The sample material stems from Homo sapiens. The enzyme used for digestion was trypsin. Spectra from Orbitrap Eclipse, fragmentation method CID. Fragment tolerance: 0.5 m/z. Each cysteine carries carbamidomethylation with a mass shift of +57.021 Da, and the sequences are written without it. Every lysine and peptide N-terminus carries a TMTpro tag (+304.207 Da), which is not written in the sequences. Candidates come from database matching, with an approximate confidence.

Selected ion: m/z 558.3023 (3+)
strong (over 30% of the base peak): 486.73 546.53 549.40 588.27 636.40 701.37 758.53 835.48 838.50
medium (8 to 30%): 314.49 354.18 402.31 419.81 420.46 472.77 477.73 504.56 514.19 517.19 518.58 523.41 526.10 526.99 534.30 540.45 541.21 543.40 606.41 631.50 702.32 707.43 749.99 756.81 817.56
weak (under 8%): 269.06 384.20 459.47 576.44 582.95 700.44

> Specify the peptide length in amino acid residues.
Peptide length = 12 residues.

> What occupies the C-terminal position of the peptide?
Arginine, written R.

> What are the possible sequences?
TAETQHIADQVR (confidence 0.99)

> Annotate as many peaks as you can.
[(384.20, "y3-H2O"), (402.31, "y3"), (419.81, "y7++"), (459.47, "b2-H2O"), (486.73, "b6++"), (517.19, "y4"), (534.30, "y9++ or b7-H2O++"), (543.40, "b7++"), (588.27, "y5"), (606.41, "b3"), (636.40, "b9++"), (700.44, "b10++"), (701.37, "y6"), (702.32, "y6 isotope"), (707.43, "b4"), (749.99, "b11++"), (817.56, "b5-H2O"), (835.48, "b5"), (838.50, "y7")]

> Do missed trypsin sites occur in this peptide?
There are none.

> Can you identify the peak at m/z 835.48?
m/z 835.48 = b5; the first 5 residues (TAETQ), charge 1+.

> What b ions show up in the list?
b3, b4, b5, b6, b7, b9, b10 and b11.